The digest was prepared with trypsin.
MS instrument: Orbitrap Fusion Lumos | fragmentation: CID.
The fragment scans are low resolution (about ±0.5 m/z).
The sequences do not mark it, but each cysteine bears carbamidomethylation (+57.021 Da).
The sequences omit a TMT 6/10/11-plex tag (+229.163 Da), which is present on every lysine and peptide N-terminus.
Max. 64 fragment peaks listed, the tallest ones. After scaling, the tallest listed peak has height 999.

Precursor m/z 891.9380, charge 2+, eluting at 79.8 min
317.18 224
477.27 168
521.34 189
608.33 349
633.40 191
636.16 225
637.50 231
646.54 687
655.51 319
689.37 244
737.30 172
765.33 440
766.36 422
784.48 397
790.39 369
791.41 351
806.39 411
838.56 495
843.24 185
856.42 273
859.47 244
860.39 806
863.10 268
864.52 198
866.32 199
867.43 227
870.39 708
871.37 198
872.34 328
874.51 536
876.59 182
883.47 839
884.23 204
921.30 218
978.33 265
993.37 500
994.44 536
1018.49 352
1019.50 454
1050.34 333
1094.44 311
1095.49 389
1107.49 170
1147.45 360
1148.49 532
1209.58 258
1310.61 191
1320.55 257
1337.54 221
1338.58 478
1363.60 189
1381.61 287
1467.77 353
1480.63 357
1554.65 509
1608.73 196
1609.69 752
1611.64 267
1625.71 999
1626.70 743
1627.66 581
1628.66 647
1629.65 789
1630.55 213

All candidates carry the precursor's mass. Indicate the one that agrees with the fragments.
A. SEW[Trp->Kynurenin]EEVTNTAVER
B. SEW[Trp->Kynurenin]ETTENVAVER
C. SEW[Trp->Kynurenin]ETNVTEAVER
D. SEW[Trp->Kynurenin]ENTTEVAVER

Best fit: A
Number of matched b and y ions: 11 for A, 8 for B, 8 for C and 7 for D.

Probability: 0.90
Labelled peaks: y6 689.37, y7 790.39, y9 1018.49, y10 1147.45, y11 1337.54, b1 317.18, b3 636.16, b4 765.33, b6 993.37, b7 1094.44, b12 1608.73, y11-NH3 1320.55, b10-NH3 1363.60, a3 608.33, a4 737.30, a5 866.32